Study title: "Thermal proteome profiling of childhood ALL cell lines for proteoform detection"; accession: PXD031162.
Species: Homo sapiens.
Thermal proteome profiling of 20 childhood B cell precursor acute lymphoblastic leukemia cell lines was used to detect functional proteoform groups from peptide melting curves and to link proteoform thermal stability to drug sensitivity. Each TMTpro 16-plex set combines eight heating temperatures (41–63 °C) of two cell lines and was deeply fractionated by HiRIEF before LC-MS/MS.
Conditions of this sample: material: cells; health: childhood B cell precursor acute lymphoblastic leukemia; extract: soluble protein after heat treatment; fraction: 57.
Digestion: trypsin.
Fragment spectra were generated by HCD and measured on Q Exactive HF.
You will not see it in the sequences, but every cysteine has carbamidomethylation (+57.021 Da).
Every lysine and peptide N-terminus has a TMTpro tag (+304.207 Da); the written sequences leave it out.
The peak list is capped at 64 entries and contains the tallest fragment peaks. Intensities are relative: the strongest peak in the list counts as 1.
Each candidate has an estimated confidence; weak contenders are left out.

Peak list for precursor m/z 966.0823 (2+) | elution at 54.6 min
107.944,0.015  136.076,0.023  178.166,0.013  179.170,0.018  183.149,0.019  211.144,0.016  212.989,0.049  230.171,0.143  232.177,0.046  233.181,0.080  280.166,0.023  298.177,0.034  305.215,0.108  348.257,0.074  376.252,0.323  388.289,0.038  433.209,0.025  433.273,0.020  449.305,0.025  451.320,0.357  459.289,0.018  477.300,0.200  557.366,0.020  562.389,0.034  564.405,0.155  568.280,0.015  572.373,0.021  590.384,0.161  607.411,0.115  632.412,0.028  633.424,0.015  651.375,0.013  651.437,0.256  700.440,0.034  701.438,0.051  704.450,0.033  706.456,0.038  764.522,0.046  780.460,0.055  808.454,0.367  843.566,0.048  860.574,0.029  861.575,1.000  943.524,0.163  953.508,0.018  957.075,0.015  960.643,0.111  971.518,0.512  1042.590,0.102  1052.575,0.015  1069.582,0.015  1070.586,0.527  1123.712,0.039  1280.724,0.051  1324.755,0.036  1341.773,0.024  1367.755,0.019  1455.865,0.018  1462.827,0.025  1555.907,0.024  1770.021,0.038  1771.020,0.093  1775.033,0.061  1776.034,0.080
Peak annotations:
136.076,immonium Y
183.149,int(PL-CO)
211.144,int(PL)
280.166,int(PLS-H2O)
298.177,int(PLS)
305.215,cleaved tag
348.257,a1
376.252,b1
433.209,int(TLW(diox))
449.305,a2
451.320,y1
459.289,b2-H2O
477.300,b2
562.389,a3
564.405,y2
572.373,b3-H2O
590.384,b3
633.424,y3-H2O
651.437,y3
764.522,y4
780.460,a4
808.454,b4
843.566,y5-H2O
861.575,y5
943.524,a5
953.508,b5-H2O
957.075,prec-H2O²⁺
960.643,y6
971.518,b5
1042.590,a6
1052.575,b6-H2O
1070.586,b6
1123.712,y7
1280.724,b8
1324.755,y8-NH3
1341.773,y8
1367.755,b9
1462.827,b10-H2O
1555.907,y10
Peptide candidates:
1. ATLW(diox)YVPLSLK [high]
Mods: dioxidation on W4; Formula: C80[13C]14H149N15[15N]4O23; Mass error: +3.9 ppm; Share of listed intensity explained: 82%; Bond coverage: 10 of 10; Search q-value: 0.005; Taxon: Homo sapiens